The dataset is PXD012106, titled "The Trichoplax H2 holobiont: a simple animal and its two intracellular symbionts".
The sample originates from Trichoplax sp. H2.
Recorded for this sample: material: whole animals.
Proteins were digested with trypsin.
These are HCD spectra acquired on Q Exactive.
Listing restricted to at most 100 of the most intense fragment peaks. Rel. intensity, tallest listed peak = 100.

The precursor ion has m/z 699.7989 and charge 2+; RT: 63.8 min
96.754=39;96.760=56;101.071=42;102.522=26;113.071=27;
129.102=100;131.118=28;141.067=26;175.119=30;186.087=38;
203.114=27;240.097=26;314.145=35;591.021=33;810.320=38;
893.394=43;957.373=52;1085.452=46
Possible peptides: {"GGAQQFM(+15.99)EETER": "fairly confident"}
Modified residues: oxidation on M7
Chemical formula: C56H87N17O23S
Monoisotopic mass: 1397.5881 Da
Share of listed intensity explained: 38%
Cleavages seen: 4 of 11
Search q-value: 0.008
Observed mass: 1397.583 Da
Ions assigned: 101.071 [Q immonium], 175.119 [y1], 186.087 [b3], 314.145 [b4], 810.320 [y6], 893.394 [y7-CH4SO], 1085.452 [y8]